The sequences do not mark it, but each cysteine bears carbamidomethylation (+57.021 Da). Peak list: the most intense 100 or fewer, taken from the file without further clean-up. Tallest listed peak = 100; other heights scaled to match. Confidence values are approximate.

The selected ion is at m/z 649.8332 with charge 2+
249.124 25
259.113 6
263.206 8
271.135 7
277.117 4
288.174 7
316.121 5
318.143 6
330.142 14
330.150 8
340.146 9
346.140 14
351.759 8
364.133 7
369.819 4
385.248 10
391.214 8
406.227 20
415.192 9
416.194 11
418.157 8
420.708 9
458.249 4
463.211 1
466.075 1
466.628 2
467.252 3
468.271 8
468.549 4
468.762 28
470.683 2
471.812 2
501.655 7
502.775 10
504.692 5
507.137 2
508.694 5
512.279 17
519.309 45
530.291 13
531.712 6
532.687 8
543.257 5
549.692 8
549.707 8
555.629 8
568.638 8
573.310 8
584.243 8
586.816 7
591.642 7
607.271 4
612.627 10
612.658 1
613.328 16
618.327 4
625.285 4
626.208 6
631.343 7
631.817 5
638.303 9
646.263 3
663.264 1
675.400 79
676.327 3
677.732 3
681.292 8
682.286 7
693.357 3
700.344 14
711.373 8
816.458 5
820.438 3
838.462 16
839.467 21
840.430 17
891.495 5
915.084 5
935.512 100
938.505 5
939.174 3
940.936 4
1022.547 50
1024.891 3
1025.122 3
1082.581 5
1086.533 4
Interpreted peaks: 249.124 = a2 | 277.117 = b2 | 318.143 = int. PYG | 346.140 = b3-H2O | 406.227 = y4 | 502.775 = y10-H2O^2 | 519.309 = y5 | 530.291 = int. PYGVI | 631.343 = int. PYGVIT | 663.264 = b6-H2O | 675.400 = y7 | 681.292 = b6 | 838.462 = y8 | 935.512 = y9 | 1022.547 = y10
Peptide candidates:
#1 EFSPYGVITSAK - confident
Modifications: none; Molecular formula: C60H91N13O19; Monoisotopic mass: 1297.6554 Da; Error: -2.7 ppm; Bond coverage: 7 of 11; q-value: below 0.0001; Protein: Polyadenylate-binding protein (PABPC1L, E1BNB4); Protein's organism: Bos taurus; Stretches of unproven order: E1-F2, T9-K12

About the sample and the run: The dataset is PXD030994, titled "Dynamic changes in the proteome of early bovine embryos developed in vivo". Sample species: Bos taurus. The study follows proteome changes across preimplantation development of bovine embryos produced in vivo in superovulated, inseminated donor cows. Pools of embryos at successive stages (8-12 cell, morula, compact morula, blastocyst in these runs) were compared by label-free spectral counting, with pairwise comparisons between consecutive stages. The digesting enzyme was trypsin. Instrument = timsTOF Pro.